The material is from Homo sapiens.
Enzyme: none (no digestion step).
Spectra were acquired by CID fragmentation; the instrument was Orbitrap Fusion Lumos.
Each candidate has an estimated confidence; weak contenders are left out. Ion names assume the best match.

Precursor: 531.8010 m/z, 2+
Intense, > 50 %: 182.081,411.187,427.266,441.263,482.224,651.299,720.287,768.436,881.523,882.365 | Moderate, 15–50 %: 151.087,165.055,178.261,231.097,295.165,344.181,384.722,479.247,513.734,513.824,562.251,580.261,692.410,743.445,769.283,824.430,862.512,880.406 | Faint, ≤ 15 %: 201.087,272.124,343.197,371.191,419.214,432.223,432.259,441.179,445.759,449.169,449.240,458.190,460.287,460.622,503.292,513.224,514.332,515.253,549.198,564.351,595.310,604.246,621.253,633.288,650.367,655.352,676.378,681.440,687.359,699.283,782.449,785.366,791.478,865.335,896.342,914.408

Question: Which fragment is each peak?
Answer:
mz,ion
182.081,y1 +Y
295.165,y2 +L
564.351,y4 +RL
692.410,y5 +Q
791.478,y6 +V
862.512,y7 +A
201.087,b2 +AE
272.124,b3 +A
371.191,b4 +V
655.352,b6 +QR
768.436,b7 +L
384.722,b7++
881.523,b8 +L
441.263,b8++
482.224,b5-NH3
432.259,b8-H2O++
343.197,a4

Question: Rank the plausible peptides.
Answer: AEAVQRLLY
How sure: almost certain
Not ruled out: none close
Probable second peptide in the scan: ESSYIATQY (2+), giving y3 411.187, b5 580.261, y5 595.310, b6 651.299, b8 880.406